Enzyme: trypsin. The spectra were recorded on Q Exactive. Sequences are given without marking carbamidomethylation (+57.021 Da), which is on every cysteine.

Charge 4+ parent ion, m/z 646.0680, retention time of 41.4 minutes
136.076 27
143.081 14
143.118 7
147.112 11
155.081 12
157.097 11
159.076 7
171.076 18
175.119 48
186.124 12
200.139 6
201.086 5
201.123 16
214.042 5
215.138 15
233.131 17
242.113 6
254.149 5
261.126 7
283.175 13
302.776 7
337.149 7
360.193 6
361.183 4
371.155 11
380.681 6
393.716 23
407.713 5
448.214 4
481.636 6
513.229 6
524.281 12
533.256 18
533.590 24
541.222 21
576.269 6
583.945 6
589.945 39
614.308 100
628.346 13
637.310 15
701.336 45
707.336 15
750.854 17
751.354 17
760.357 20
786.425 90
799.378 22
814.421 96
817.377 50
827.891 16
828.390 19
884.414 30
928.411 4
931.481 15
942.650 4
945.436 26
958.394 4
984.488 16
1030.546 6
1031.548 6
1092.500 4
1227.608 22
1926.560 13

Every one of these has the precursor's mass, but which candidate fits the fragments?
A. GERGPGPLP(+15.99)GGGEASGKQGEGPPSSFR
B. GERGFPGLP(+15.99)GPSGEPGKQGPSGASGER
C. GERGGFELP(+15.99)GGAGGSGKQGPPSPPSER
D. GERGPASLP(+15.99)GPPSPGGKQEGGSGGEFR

Answer B: GERGFPGLP(+15.99)GPSGEPGKQGPSGASGER. b and y ion matches: 1 for A, 21 for B, 2 for C and 2 for D.

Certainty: highly likely, 90%
Labelled peaks:
614.308  y13(2+)
814.421  b8
786.425  a8
817.377  y9
175.119  y1
701.336  b7
589.945  y19(3+)
884.414  y19(2+)
945.436  y10
533.590  y17(3+) M+1
799.378  y17(2+)
1227.608  y13
541.222  int. P(+15.99)GPSGE
760.357  y8
828.390  y18(2+) M+1
533.256  y17(3+)
171.076  int. P(+15.99)G
751.354  y16(2+) M+1
750.854  y16(2+)
827.891  y18(2+)
984.488  b10
707.336  y15(2+)
143.081  int. P(+15.99)G-CO
283.175  int. PGK
186.124  int. GK
155.081  int. PG
371.155  int. PSGE
159.076  a2
576.269  y6
242.113  int. GPS
380.681  y8(2+)
407.713  b8(2+)
361.183  y3
448.214  y4
928.411  y10-NH3